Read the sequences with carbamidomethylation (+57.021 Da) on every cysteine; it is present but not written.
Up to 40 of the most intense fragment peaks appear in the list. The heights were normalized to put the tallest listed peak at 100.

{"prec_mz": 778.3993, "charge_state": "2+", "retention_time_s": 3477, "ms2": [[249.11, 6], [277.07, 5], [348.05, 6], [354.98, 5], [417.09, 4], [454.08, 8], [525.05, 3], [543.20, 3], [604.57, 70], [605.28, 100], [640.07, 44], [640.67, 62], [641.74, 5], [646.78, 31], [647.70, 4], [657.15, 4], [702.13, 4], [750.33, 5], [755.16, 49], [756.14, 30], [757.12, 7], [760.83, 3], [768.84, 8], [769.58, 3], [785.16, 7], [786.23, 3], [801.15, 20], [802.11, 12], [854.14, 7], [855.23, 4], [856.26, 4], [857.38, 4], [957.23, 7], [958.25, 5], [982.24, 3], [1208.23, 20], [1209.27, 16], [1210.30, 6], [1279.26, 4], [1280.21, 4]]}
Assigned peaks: a2 at 249.11, b2 at 277.07, b3 at 348.05, y11++ at 605.28, y12++ at 640.67, b6 at 702.13, y7 at 755.16, y7 iso1 at 756.14, b7 at 801.15, b7 iso1 at 802.11, y8 at 854.14, y8 iso1 at 855.23, y9 at 982.24, y11 at 1208.23, y11 iso1 at 1209.27, y12 at 1279.26, y12 iso1 at 1280.21
Potential peptides:
1. YIAPEQVPIQFGGH: favoured
Measured neutral mass: 1554.784 Da

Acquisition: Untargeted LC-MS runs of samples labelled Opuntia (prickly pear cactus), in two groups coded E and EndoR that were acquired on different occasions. Enzyme: trypsin. Method used for fragmentation: CID. Fragment tolerance: 0.5 m/z.